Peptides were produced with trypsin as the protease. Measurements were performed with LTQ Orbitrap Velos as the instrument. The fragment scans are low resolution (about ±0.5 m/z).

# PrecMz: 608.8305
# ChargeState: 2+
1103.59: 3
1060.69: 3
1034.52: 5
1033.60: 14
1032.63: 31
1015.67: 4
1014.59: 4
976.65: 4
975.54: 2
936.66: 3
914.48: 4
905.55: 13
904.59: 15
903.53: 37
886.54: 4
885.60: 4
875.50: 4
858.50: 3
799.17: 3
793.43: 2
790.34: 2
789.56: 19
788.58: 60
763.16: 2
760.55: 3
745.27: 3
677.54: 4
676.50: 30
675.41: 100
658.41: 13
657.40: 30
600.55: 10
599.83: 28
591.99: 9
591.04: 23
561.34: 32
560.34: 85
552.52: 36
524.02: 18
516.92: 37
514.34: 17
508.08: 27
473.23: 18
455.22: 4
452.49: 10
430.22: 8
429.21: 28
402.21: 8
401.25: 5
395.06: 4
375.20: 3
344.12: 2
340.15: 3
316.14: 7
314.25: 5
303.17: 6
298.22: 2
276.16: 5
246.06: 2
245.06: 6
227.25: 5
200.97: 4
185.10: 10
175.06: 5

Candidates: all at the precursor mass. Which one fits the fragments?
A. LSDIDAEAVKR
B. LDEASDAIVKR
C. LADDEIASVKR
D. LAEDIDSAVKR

D, sequence LAEDIDSAVKR. Matches among the b and y ions: 12 for A, 10 for B, 11 for C and 19 for D.

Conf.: 0.99
Labelled peaks: 175.06 [y1] | 185.10 [b2] | 303.17 [y2] | 314.25 [b3] | 401.25 [a4] | 402.21 [y3] | 429.21 [b4] | 430.22 [b4 iso1] | 452.49 [y8++] | 473.23 [y4] | 508.08 [y9-H2O++] | 514.34 [a5] | 516.92 [y9++] | 552.52 [y10++] | 560.34 [y5] | 561.34 [y5 iso1] | 599.83 [precursor-H2O++] | 657.40 [b6] | 658.41 [b6 iso1] | 675.41 [y6] | 676.50 [y6 iso1] | 788.58 [y7] | 789.56 [y7 iso1] | 885.60 [y8-H2O] | 903.53 [y8] | 904.59 [y8 iso1] | 914.48 [b9] | 1015.67 [y9-NH3] | 1032.63 [y9] | 1033.60 [y9 iso1] | 1103.59 [y10]